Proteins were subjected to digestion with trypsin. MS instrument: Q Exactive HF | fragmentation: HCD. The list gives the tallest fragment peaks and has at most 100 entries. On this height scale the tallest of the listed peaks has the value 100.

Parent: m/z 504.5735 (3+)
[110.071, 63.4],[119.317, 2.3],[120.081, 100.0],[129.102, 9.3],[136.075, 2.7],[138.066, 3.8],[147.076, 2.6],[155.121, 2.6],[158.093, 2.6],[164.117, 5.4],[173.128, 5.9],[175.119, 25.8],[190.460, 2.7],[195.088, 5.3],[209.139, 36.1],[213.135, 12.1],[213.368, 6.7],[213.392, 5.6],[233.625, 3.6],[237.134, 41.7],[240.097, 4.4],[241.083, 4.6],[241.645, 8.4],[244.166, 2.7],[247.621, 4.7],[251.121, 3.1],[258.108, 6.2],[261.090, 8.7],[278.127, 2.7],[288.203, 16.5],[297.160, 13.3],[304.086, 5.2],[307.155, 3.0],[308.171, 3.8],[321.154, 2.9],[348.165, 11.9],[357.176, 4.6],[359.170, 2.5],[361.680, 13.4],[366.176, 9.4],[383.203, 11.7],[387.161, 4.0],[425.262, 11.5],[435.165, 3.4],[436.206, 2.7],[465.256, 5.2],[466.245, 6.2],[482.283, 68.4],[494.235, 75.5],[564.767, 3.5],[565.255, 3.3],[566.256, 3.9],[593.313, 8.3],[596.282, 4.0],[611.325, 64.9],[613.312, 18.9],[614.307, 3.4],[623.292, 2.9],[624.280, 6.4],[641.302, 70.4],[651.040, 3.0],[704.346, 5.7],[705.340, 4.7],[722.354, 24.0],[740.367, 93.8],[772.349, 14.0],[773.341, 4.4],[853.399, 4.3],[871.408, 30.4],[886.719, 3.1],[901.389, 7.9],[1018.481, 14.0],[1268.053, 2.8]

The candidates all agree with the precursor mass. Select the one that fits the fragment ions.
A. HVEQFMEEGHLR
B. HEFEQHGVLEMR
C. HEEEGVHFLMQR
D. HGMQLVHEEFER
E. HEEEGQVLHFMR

Option A, HVEQFMEEGHLR. b and y ions matched to peaks: 19 for A, 1 for B, 1 for C, 2 for D and 1 for E.

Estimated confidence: 99%
What each peak is:
y1	175.119
y2	288.203
y3	425.262
y3²⁺	213.135
y4	482.283
y4²⁺	241.645
y5	611.325
y6	740.367
y7	871.408
y7²⁺	436.206
y8	1018.481
b2	237.134
b3	366.176
b4	494.235
b4²⁺	247.621
b5	641.302
b5²⁺	321.154
b6	772.349
b7	901.389
y1-NH3	158.093
y4-NH3	465.256
y5-H2O	593.313
y5-H2O²⁺	297.160
y6-H2O	722.354
y6-H2O²⁺	361.680
y7-H2O	853.399
y9-H2O²⁺	564.767
y9-NH3²⁺	565.255
b3-H2O	348.165
b5-H2O	623.292
b5-NH3	624.280
a2	209.139
a5	613.312
int GH	195.088
int EQ-H2O	240.097
int EQ	258.108
int ME	261.090
int GHL	308.171
int VEQ	357.176
imm(H)	110.071
imm(F)	120.081